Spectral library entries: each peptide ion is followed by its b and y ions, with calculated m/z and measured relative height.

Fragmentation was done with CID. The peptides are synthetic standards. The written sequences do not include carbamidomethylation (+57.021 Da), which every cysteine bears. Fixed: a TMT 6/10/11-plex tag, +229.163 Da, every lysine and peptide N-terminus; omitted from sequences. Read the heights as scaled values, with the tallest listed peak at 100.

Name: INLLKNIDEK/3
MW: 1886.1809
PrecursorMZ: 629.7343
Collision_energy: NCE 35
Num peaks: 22
343.254 4 b1
367.218 1 y4(2+)
376.276 34 y1
457.297 2 b2
505.318 63 y2
520.865 96 b5(2+)
570.381 12 b3
577.887 100 b6(2+)
602.869 11 y6(2+)
620.345 54 y3
634.429 6 b7(2+)
659.411 7 y7(2+)
683.465 9 b4
691.942 98 b8(2+)
715.953 5 y8(2+)
733.429 26 y4
756.464 17 b9(2+)
772.974 6 y9(2+)
847.472 50 y5
1040.723 6 b5
1154.766 4 b6
1382.877 2 b8

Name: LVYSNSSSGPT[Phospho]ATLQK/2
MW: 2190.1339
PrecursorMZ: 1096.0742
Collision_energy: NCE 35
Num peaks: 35
343.254 14 b1
376.276 72 y1
442.323 34 b2
504.334 20 y2
605.386 28 b3
606.315 13 y9(2+)
617.418 30 y3
649.831 1 y10(2+)
692.418 15 b4
693.347 5 y11(2+)
718.466 33 y4
750.369 10 y12(2+)
789.503 100 y5
793.885 3 y13(2+)
806.461 32 b5
875.417 19 y14(2+)
893.493 29 b6
924.951 12 y15(2+)
970.517 22 y6
980.525 57 b7
1067.557 72 b8
1124.578 39 b9
1211.623 12 y9
1221.631 3 b10
1298.656 8 y10
1385.688 13 y11
1402.645 9 b11
1473.682 4 b12
1499.730 5 y12
1574.730 1 b13
1586.762 8 y13
1687.814 3 b14
1749.826 12 y14
1815.873 7 b15
1848.894 6 y15

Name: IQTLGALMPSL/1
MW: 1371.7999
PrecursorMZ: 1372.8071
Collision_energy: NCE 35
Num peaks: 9
471.313 2 b2
572.361 4 b3
685.445 9 b4
742.466 11 b5
813.503 31 b6
926.587 75 b7
1057.628 100 b8
1154.681 1 b9
1241.713 7 b10

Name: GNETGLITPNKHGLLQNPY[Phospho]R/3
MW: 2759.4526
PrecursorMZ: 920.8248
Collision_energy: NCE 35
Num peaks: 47
287.192 4 b1
315.126 1 y4(2+)
379.155 1 y5(2+)
401.235 7 b2
418.149 1 y2
435.697 2 y6(2+)
492.239 2 y7(2+)
515.201 21 y3
530.277 14 b3
589.279 3 y9(2+)
629.244 18 y4
631.325 9 b4
688.346 14 b5
757.303 7 y5
767.908 12 y10(2+)
792.461 29 b11(2+)
801.430 45 b6
824.930 30 y11(2+)
860.991 42 b12(2+)
870.387 31 y6
873.456 79 y12(2+)
889.502 100 b13(2+)
914.514 2 b7
923.980 2 y13(2+)
946.044 26 b14(2+)
980.522 11 y14(2+)
983.471 9 y7
1002.586 30 b15(2+)
1015.562 28 b8
1037.064 11 y15(2+)
1040.492 28 y8
1065.575 13 y16(2+)
1066.615 35 b16(2+)
1112.615 5 b9
1116.099 20 y17(2+)
1123.636 59 b17(2+)
1172.163 7 b18(2+)
1177.551 14 y9
1180.620 6 y18(2+)
1226.658 9 b10
1237.641 5 y19(2+)
1293.678 24 b19(2+)
1534.809 1 y10
1583.916 2 b11
1648.852 3 y11
1745.905 2 y12
1846.953 1 y13

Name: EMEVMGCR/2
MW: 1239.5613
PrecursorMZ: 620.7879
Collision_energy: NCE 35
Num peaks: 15
175.119 3 y1
311.644 2 y5(2+)
335.150 5 y2
359.213 57 b1
376.165 11 y6(2+)
392.171 14 y3
441.685 1 y7(2+)
490.253 47 b2
523.212 22 y4
718.364 100 b4
751.323 23 y6
849.405 79 b5
882.363 62 y7
906.426 43 b6
1066.457 30 b7